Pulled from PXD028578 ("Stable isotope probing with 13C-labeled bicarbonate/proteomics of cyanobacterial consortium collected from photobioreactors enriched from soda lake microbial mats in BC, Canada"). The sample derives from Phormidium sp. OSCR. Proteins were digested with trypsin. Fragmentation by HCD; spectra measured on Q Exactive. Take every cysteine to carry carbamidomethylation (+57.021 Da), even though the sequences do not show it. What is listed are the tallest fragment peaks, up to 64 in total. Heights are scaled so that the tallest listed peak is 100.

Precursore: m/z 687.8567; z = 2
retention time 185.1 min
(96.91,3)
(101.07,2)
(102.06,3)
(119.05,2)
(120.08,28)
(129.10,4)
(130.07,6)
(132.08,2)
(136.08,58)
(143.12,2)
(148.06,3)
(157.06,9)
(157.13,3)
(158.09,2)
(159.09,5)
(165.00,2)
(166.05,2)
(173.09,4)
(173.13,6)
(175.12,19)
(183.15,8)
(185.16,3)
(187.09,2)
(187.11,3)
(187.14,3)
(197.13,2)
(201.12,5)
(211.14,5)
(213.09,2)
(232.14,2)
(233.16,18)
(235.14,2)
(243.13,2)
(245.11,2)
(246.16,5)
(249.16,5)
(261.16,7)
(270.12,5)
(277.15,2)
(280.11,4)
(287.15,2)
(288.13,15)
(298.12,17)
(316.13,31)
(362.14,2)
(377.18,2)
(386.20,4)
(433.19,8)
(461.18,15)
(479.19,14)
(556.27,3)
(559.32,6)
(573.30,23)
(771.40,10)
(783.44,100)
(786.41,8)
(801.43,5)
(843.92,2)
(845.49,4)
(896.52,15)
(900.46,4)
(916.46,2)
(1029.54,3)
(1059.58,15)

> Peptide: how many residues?
Length: 11 residues.

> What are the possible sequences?
EWYLPIPVSDR
Est. probability: 99%
Next best: none

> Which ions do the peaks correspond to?
y1	175.12
y3	377.18
y5	573.30
y5^2	287.15
y7	783.44
y8	896.52
y9	1059.58
b2	316.13
b3	479.19
y1-NH3	158.09
y5-NH3	556.27
b2-H2O	298.12
b3-H2O	461.18
a1	102.06
a2	288.13
int. LP-CO	183.15
int. VS	187.11
int. PV	197.13
int. LP	211.14
int. YL-CO	249.16
int. YL	277.15
Y immonium	136.08
W immonium	159.09

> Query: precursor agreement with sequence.
The error is +0.7 ppm relative to the theoretical m/z of 687.8563.

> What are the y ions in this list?
y1, y3, y5, y7, y8 and y9.

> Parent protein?
Rho termination protein (NIES30_11490, A0A1U7J5W8, Phormidium tenue), residues 170 to 180.

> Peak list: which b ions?
b2 and b3.